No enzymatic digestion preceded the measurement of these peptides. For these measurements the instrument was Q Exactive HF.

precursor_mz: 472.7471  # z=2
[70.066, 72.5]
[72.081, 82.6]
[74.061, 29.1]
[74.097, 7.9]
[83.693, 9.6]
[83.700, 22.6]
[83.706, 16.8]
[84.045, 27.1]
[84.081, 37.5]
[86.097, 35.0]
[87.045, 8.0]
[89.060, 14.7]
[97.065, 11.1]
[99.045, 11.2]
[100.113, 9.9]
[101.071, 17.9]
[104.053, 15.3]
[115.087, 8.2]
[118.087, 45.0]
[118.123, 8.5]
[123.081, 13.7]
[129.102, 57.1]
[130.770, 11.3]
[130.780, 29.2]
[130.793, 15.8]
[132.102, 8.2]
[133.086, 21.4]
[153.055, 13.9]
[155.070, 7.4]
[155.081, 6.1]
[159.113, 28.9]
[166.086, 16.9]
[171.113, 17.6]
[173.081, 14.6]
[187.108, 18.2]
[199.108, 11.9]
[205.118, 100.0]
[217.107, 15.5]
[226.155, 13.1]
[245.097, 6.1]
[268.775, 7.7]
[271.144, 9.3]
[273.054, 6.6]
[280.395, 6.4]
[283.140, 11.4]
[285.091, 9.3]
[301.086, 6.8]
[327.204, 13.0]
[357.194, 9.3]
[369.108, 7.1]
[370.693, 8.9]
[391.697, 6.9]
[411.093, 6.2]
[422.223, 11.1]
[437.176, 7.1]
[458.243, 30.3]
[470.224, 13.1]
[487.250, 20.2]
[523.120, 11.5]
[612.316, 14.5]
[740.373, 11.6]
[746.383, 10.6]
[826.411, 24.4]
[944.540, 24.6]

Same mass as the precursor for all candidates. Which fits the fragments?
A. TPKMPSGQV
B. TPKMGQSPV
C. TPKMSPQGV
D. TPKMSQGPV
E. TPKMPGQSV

TPKMPGQSV, labeled E. Matched b and y ions per candidate: 7 for A, 7 for B, 7 for C, 7 for D and 11 for E.

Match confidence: 99%
Fragment annotation:
y1: 118.087
y2: 205.118
y5: 487.250
y7: 746.383
y8++: 422.223
b2: 199.108
b3: 327.204
b4: 458.243
b6: 612.316
b7: 740.373
b7++: 370.693
y2-H2O: 187.108
y5-NH3: 470.224
y8-NH3: 826.411
a1: 74.061
a2: 171.113
PG internal: 155.081
PK internal: 226.155
PGQ internal: 283.140
PKM internal: 357.194
imm P: 70.066
imm V: 72.081
imm Q-NH3: 84.045
imm K-NH3: 84.081
imm Q: 101.071
imm M: 104.053